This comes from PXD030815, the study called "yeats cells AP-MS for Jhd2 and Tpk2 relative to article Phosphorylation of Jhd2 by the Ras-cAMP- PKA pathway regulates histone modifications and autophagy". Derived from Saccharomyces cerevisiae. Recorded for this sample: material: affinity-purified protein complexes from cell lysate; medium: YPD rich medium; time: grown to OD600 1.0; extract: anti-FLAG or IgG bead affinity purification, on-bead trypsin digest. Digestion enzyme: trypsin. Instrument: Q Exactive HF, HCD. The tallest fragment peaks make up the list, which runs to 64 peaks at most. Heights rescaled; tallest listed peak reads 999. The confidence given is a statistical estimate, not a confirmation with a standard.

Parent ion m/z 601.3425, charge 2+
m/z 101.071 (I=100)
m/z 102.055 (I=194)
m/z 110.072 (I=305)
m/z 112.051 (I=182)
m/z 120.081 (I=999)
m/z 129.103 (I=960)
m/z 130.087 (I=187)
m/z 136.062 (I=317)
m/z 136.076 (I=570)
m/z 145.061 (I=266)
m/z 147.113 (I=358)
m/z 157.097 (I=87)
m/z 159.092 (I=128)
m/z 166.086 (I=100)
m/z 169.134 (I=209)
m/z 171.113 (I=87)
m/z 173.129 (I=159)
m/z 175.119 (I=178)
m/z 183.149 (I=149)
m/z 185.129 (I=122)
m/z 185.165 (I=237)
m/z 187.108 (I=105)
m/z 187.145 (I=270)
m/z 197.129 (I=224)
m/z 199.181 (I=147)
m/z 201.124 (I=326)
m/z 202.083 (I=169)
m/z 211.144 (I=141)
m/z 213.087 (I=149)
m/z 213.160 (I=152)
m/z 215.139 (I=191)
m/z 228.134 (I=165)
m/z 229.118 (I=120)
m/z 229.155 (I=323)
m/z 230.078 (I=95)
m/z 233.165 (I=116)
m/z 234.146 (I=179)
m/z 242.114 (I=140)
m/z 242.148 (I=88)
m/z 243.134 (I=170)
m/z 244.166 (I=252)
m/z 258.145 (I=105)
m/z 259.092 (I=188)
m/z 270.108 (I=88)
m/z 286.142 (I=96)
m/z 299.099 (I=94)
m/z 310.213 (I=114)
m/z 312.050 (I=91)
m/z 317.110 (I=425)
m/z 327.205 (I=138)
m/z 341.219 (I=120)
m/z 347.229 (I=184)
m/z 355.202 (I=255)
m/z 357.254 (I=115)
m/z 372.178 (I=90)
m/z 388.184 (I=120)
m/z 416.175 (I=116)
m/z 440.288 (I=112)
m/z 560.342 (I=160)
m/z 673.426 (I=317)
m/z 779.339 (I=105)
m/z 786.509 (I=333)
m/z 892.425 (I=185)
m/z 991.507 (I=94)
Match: SGGDVLLNVLSK, probability 0.99
PTMs: none; Error: -0.8 ppm; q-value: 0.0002; Species: Saccharomyces cerevisiae; Precursor neutral mass: 1200.670 Da; Order not shown by the fragments: S1-G2, N8-V9
Marked peaks: 147.113 = y1 | 234.146 = y2 | 347.229 = y3 | 560.342 = y5 | 673.426 = y6 | 786.509 = y7 | 145.061 = b2 | 202.083 = b3 | 317.110 = b4 | 416.175 = b5 | 129.103 = y1-18 | 130.087 = y1-17 | 299.099 = b4-18 | 388.184 = a5 | 230.078 = GGD internal | 327.205 = LNV internal | 341.219 = LLN internal | 440.288 = VLLN internal